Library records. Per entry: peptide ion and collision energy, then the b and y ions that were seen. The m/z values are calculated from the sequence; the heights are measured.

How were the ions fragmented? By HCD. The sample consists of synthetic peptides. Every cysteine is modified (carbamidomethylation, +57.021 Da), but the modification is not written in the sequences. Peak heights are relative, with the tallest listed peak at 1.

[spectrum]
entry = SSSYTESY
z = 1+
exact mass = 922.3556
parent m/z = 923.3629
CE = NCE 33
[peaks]
175.071		0.21 (b2)
182.081		0.43 (y1)
262.103		0.31 (b3)
269.113		1.00 (y2)
398.156		0.09 (y3)
425.167		0.11 (b4)
499.203		0.12 (y4)
526.214		0.30 (b5)
655.257		0.11 (b6)
742.289		0.06 (b7)

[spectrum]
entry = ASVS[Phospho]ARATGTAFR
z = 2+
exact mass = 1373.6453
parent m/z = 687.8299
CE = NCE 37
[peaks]
159.076		0.18 (b2)
175.119		1.00 (y1)
258.145		0.03 (b3)
322.187		0.09 (y2)
393.224		0.08 (y3)
440.243		0.11 (y8²⁺)
475.762		0.52 (y9²⁺)
494.272		0.07 (y4)
551.294		0.49 (y5)
559.261		0.02 (y10²⁺)
652.341		0.39 (y6)
723.378		0.76 (y7)

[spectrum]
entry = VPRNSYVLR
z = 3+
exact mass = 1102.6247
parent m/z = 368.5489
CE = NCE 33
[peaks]
175.119		0.33 (y1)
197.128		0.01 (b2)
288.203		0.16 (y2)
387.271		0.20 (y3)
454.259		0.10 (y7²⁺)
467.272		0.01 (b4)
502.785		1.00 (y8²⁺)
550.335		0.05 (y4)
554.305		0.03 (b5)
637.367		0.04 (y5)
717.368		0.12 (b6)
751.410		0.12 (y6)

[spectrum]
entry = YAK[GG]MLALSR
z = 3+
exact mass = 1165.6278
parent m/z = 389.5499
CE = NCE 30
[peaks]
175.119		0.22 (y1)
188.121		0.02 (y3²⁺)
223.640		0.01 (y4²⁺)
235.108		0.13 (b2)
239.126		0.02 (b3²⁺)
262.151		0.37 (y2)
375.235		0.63 (y3)
446.272		1.00 (y4)
466.771		0.02 (y7²⁺)
477.246		0.17 (b3)
559.356		0.32 (y5)
608.286		0.11 (b4)
690.397		0.16 (y6)
721.370		0.04 (b5)
792.407		0.01 (b6)

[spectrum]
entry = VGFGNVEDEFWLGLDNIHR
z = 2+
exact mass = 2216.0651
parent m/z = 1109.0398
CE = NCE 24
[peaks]
175.119		0.28 (y1)
312.178		0.23 (y2)
425.262		0.05 (y3)
475.230		0.08 (b5)
539.305		0.29 (y4)
574.298		0.20 (b6)
654.332		0.35 (y5)
703.341		0.07 (b7)
767.416		0.13 (y6)
818.368		0.21 (b8)
824.437		1.00 (y7)
928.950		0.11 (y15²⁺)
937.521		0.56 (y8)
947.411		0.10 (b9)
957.461		0.18 (y16²⁺)
1030.995		0.24 (y17²⁺)
1059.506		0.14 (y18²⁺)
1094.479		0.16 (b10)
1123.601		0.55 (y9)
1270.669		0.29 (y10)
1280.558		0.15 (b11)
1393.642		0.21 (b12)
1399.712		0.19 (y11)
1514.739		0.24 (y12)
1563.748		0.05 (b14)
1643.781		0.39 (y13)
1678.775		0.07 (b15)
1742.850		0.08 (y14)
1905.902		0.06 (b17)

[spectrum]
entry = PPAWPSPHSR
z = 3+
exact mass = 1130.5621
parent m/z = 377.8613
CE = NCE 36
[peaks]
175.119		0.35 (y1)
195.113		0.08 (b2)
200.109		0.09 (y3²⁺)
248.635		0.17 (y4²⁺)
262.151		0.30 (y2)
266.150		0.19 (b3)
292.151		0.01 (y5²⁺)
340.677		0.06 (y6²⁺)
399.210		0.36 (y3)
452.229		0.49 (b4)
479.233		0.17 (b9²⁺)
496.263		0.74 (y4)
583.295		0.24 (y5)
636.314		0.01 (b6)
680.347		1.00 (y6)
866.427		0.07 (y7)
937.464		0.09 (y8)

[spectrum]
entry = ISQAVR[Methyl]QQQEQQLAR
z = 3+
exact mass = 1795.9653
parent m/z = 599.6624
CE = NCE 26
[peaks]
175.119		0.03 (y1)
201.123		0.20 (b2)
246.156		0.05 (y2)
329.182		0.05 (b3)
335.206		0.02 (b6²⁺)
359.240		0.05 (y3)
400.219		0.07 (b4)
436.733		0.02 (y7²⁺)
463.264		0.04 (b8²⁺)
487.299		0.10 (y4)
499.287		0.02 (b5)
527.294		0.28 (b9²⁺)
591.815		0.04 (b10²⁺)
615.357		0.14 (y5)
649.850		0.21 (y10²⁺)
655.844		0.02 (b11²⁺)
669.404		0.02 (b6)
699.384		0.34 (y11²⁺)
719.873		0.02 (b12²⁺)
734.903		0.72 (y12²⁺)
744.400		0.15 (y6)
797.463		0.02 (b7)
798.932		0.79 (y13²⁺)
842.448		1.00 (y14²⁺)
872.458		0.09 (y7)
925.521		0.03 (b8)
1000.517		0.01 (y8)
1128.576		0.01 (y9)

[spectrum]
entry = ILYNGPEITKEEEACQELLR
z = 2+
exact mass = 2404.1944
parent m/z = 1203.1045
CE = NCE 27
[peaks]
175.119		0.20 (y1)
227.175		0.12 (b2)
288.203		0.09 (y2)
401.287		0.16 (y3)
504.282		0.06 (b4)
530.330		0.06 (y4)
561.303		0.11 (b5)
753.367		0.06 (y12²⁺)
787.398		0.10 (b7)
818.419		0.11 (y6)
889.456		0.23 (y7)
900.483		0.14 (b8)
922.957		0.36 (y15²⁺)
951.467		0.52 (y16²⁺)
1001.530		0.06 (b9)
1008.489		0.60 (y17²⁺)
1018.499		0.18 (y8)
1090.020		1.00 (y18²⁺)
1146.562		0.23 (y19²⁺)
1147.541		0.36 (y9)
1258.668		0.10 (b11)
1276.584		0.36 (y10)
1404.679		0.23 (y11)
1505.726		0.50 (y12)
1516.753		0.13 (b13)
1844.906		0.12 (y15)
1901.927		0.08 (y16)

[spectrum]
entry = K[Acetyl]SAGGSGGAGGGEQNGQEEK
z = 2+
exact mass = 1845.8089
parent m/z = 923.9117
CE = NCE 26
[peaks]
147.113		0.14 (y1)
258.145		0.38 (b2)
276.155		0.17 (y2)
329.182		0.44 (b3)
386.203		0.19 (b4)
405.198		0.19 (y3)
443.225		0.14 (b5)
530.257		0.15 (b6)
533.257		0.04 (y4)
587.278		0.09 (b7)
590.278		0.40 (y5)
644.300		0.12 (b8)
702.803		0.02 (y15²⁺)
704.321		0.39 (y6)
715.337		0.26 (b9)
731.314		0.06 (y16²⁺)
759.824		0.18 (y17²⁺)
772.358		0.12 (b10)
786.338		0.12 (b18²⁺)
795.343		0.67 (y18²⁺)
829.380		0.07 (b11)
832.380		0.21 (y7)
838.859		0.16 (y19²⁺)
886.401		0.06 (b12)
961.422		0.10 (y8)
1015.444		0.12 (b13)
1018.444		0.22 (y9)
1075.465		0.29 (y10)
1132.487		1.00 (y11)
1143.503		0.14 (b14)
1203.524		0.27 (y12)
1257.545		0.14 (b15)
1260.545		0.33 (y13)
1314.567		0.03 (b16)
1317.567		0.52 (y14)
1404.599		0.27 (y15)
1461.620		0.27 (y16)
1518.641		0.44 (y17)
1571.668		0.10 (b18)
1589.679		0.20 (y18)
1676.711		0.03 (y19)
1700.711		0.07 (b19)

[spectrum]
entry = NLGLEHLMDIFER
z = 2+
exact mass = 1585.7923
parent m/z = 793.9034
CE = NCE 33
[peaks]
175.119		0.39 (y1)
228.134		0.88 (b2)
285.156		0.74 (b3)
304.162		0.08 (y2)
398.240		0.16 (b4)
451.230		0.19 (y3)
512.250		0.01 (b9²⁺)
527.282		0.10 (b5)
530.766		0.56 (y8²⁺)
564.314		0.81 (y4)
595.287		0.19 (y9²⁺)
651.829		0.17 (y10²⁺)
664.341		0.26 (b6)
679.341		0.36 (y5)
680.340		0.87 (y11²⁺)
736.882		0.33 (y12²⁺)
777.425		0.22 (b7)
810.381		0.96 (y6)
908.466		0.06 (b8)
923.466		0.92 (y7)
1023.493		0.19 (b9)
1060.524		1.00 (y8)
1136.577		0.07 (b10)
1189.567		0.68 (y9)
1283.645		0.03 (b11)
1302.651		0.14 (y10)
1359.673		0.50 (y11)
1412.688		0.03 (b12)

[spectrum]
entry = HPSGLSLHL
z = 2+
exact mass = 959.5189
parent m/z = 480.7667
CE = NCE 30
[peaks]
132.102		0.37 (y1)
235.119		0.97 (b2)
269.161		1.00 (y2)
346.690		0.14 (b7²⁺)
382.245		0.07 (y3)
412.237		0.66 (y8²⁺)
415.219		0.50 (b8²⁺)
469.277		0.14 (y4)
579.289		0.09 (b6)
582.361		0.06 (y5)
639.382		0.16 (y6)
692.373		0.76 (b7)
726.414		0.51 (y7)
823.467		0.77 (y8)

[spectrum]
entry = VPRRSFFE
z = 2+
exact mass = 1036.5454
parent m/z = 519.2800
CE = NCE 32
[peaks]
148.060		0.66 (y1)
197.128		0.08 (b2)
255.169		0.23 (b4²⁺)
295.129		0.68 (y2)
298.685		0.25 (b5²⁺)
353.230		0.08 (b3)
372.219		0.40 (b6²⁺)
421.219		0.19 (y6²⁺)
445.753		0.53 (b7²⁺)
469.746		1.00 (y7²⁺)
509.331		0.08 (b4)
685.330		0.28 (y5)

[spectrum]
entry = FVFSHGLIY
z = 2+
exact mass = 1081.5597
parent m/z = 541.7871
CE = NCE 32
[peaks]
182.081		1.00 (y1)
247.144		0.35 (b2)
295.165		0.22 (y2)
338.166		0.07 (b6²⁺)
394.213		0.02 (b3)
394.708		0.02 (b7²⁺)
602.330		0.17 (y5)
618.303		0.07 (b5)
675.325		0.45 (b6)
689.362		0.14 (y6)
788.409		0.98 (b7)
836.430		0.36 (y7)
901.493		0.24 (b8)
935.499		0.07 (y8)